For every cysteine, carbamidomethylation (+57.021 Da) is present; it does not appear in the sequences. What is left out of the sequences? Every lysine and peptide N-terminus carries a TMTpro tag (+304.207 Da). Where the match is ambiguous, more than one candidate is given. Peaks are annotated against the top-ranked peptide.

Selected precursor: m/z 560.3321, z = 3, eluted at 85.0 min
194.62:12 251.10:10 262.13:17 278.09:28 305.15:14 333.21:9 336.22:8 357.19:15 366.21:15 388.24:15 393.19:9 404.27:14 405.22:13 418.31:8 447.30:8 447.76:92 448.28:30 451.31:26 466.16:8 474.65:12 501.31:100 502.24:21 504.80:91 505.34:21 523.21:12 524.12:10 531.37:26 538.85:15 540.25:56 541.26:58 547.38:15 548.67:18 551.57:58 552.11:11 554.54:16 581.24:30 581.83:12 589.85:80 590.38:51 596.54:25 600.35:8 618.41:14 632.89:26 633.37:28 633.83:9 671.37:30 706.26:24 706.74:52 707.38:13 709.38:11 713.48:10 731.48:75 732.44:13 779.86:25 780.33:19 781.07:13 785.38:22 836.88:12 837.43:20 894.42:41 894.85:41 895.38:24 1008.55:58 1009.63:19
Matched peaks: y2 (262.13), y3 (333.21), y4 (404.27), y5 (501.31), y5++ (251.10), y7 (671.37), y7++ (336.22), y8 (785.38), y8++ (393.19), y9++ (474.65), b1 (418.31), b3 (618.41), b4 (731.48), b5 (894.42), b6 (1008.55), b6++ (504.80), b8++ (589.85), b11++ (709.38), b3-H2O (600.35), b4-H2O (713.48), b2 or y10++ (531.37), precursor-H2O+++ (554.54), y5 M+1 (502.24), b4 M+1 (732.44), b6 M+1 (1009.63)
Putative peptide: IISLYNIGPAASR, almost certain
Molecular formula: C70[13C]7H128N18[15N]2O21; Monoisotopic mass: 1677.9738 Da; Error: +0.4 ppm; Backbone bonds with an ion: 9 of 12; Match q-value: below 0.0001; From protein: GH18 domain-containing protein (KY5_6635, A0A291QJM9); Protein positions: 200-212; Organism: Streptomyces formicae; Observed mass: 1677.974 Da

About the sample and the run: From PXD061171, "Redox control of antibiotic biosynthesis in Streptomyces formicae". The biological source of the sample is Streptomyces formicae. The peptides come from proteins digested with trypsin. These are CID spectra acquired on Orbitrap Eclipse. Low-resolution MS/MS; allow 0.5 m/z on fragment masses.